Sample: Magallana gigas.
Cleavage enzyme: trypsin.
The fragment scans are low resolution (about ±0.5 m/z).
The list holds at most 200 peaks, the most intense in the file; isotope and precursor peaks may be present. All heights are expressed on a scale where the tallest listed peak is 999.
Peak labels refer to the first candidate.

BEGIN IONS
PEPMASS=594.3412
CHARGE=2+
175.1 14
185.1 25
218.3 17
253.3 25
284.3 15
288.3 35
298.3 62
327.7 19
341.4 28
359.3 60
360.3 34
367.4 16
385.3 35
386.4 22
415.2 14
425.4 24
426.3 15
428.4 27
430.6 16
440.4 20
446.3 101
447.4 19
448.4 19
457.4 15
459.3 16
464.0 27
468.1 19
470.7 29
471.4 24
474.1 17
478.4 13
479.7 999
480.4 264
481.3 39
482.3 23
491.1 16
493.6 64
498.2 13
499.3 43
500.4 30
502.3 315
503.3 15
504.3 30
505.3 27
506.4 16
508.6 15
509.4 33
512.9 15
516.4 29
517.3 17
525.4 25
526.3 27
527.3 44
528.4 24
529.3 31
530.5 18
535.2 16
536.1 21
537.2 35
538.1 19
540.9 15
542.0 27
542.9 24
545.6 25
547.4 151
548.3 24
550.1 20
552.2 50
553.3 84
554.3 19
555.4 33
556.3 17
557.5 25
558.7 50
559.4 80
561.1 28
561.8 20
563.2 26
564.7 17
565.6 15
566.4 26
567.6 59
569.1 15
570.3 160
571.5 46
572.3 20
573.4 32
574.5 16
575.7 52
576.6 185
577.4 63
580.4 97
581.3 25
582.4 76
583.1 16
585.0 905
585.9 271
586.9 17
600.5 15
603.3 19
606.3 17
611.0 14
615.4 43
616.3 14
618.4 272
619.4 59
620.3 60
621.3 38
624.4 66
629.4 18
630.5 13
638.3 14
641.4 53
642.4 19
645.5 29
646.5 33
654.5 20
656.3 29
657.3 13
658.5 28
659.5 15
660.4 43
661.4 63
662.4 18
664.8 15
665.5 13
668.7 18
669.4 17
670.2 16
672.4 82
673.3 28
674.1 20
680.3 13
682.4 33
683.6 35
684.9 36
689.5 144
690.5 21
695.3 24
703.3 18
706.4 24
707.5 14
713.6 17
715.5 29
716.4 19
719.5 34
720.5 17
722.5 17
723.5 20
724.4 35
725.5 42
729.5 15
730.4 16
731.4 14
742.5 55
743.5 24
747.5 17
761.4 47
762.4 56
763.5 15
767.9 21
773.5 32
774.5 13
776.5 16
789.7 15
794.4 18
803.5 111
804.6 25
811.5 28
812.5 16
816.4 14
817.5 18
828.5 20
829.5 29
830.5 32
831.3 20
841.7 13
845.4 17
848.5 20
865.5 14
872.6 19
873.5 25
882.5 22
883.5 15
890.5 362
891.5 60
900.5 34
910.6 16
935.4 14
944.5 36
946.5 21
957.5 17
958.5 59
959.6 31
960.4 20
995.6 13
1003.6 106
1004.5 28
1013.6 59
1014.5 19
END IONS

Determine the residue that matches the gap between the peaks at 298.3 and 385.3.
The residue matching the gap of 87.0 is serine (S), residue mass 87.0.

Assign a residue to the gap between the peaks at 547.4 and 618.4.
The gap comes to 71.0. The residue that fits is alanine (A), residue mass 71.0.

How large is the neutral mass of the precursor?
1186.668 Da; that is (m/z − 1.00728) times 2.

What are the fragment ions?
y2 +LR (288.3), y3 +A (359.3), y4 +S (446.3), y5 +T (547.4), y6 +A (618.4), y7 +A (689.5), y8 +N (803.5), y9 +S (890.5), y10 +I (1003.6), y10++ (502.3), b2 +AL (185.1), b3 +I (298.3), b4 +S (385.3), b5 +N (499.3), b6 +A (570.3), b7 +A (641.4), b8 +T (742.5), b9 +S (829.5), b10 +A (900.5), b11 +L (1013.6), y5-H2O (529.3), y7-NH3 (672.4), y9-NH3 (873.5), b6-NH3 (553.3), b7-NH3 (624.4), b8-H2O (724.4), b10-H2O (882.5), p-H2O++ (585.0), y4 isotope (447.4), y5 isotope (548.3), b6-NH3 isotope (554.3), b6 isotope (571.5), y6 isotope (619.4), b7 isotope (642.4), y7-NH3 isotope (673.3), y7 isotope (690.5), b8 isotope (743.5), y8 isotope (804.6), y9 isotope (891.5), y10 isotope (1004.5), b11 isotope (1014.5)

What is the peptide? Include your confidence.
ALISNAATSALR
Chance of being right: 99%

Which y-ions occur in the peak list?
y2, y3, y4, y5, y6, y7, y8, y9 and y10.